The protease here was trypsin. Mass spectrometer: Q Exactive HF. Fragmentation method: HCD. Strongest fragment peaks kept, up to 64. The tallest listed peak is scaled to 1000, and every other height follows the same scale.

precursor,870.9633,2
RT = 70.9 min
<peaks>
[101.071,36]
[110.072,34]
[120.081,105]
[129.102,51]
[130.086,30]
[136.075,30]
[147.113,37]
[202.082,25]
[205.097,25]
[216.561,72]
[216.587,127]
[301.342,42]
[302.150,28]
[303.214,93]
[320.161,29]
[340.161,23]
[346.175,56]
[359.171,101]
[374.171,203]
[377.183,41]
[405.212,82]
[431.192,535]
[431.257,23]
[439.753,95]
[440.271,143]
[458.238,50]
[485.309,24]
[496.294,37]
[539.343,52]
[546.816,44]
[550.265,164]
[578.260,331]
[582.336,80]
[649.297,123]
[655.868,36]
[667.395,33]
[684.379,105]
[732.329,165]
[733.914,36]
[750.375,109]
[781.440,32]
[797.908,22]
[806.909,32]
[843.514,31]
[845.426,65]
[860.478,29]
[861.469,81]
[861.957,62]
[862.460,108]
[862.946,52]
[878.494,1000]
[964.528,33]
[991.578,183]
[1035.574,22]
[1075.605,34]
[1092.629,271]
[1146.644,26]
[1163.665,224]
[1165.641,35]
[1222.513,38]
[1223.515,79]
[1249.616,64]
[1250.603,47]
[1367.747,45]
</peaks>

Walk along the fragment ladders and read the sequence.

Precursor m/z 870.9633, charge 2+, neutral mass 1739.912 Da.

y ions read from the C-terminal end; the starting point is water plus a proton (19.018):
y1 147.113: +128.095 = K
y2 303.214: +156.101 = R
y3 440.271: +137.057 = H
y4 539.343: +99.072 = V
y5 667.395: +128.052 = Q
y6 781.440: +114.045 = N
y7 878.494: +97.054 = P
y8 991.578: +113.084 = L/I
y9 1092.629: +101.051 = T
y10 1163.665: +71.036 = A
y12 1367.747: +204.082 = a mass that would fit F + G
Intact peptide (MH+) less the final y ion: 373.17 = residues left unassigned

Series: b; read from: N-terminus; start: a proton (1.007):
b ion 374.171: +373.164 = residues left unassigned
b ion 431.192: +57.021 = G
b ion 578.260: +147.068 = F
b ion 649.297: +71.037 = A

These steps get as far as {373.164}GFATLPNQVHRK, leaving the gaps open. L stands for leucine or isoleucine, which have the same mass.

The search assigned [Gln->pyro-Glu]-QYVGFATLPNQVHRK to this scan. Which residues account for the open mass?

The gap of 373.164 is [Gln->pyro-Glu]-QYV, calculated 373.164.
The peptide's calculated mass is 1739.911 Da.

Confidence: almost certain
Labelled peaks:
- y1, 147.113
- y2, 303.214
- y3, 440.271
- y4, 539.343
- y5, 667.395
- y6, 781.440
- y7, 878.494
- y7++, 439.753
- y8, 991.578
- y8++, 496.294
- y9, 1092.629
- y9++, 546.816
- y10, 1163.665
- y10++, 582.336
- y11++, 655.868
- y12, 1367.747
- y12++, 684.379
- y13++, 733.914
- b3, 374.171
- b4, 431.192
- b5, 578.260
- b6, 649.297
- b14++, 797.908
- y1-H2O, 129.102
- y1-NH3, 130.086
- y7-NH3, 861.469
- y9-NH3, 1075.605
- y10-NH3, 1146.644
- b7-H2O, 732.329
- b8-H2O, 845.426
- a3, 346.175
- a5, 550.265
- precursor-H2O++, 861.957
- int(GF), 205.097
- int(YVG), 320.161
- int(PNQ), 340.161
- int(GFAT), 377.183
- imm Q, 101.071
- imm H, 110.072
- imm F, 120.081
- imm Y, 136.075
- precursor-H2O++ isotope, 862.460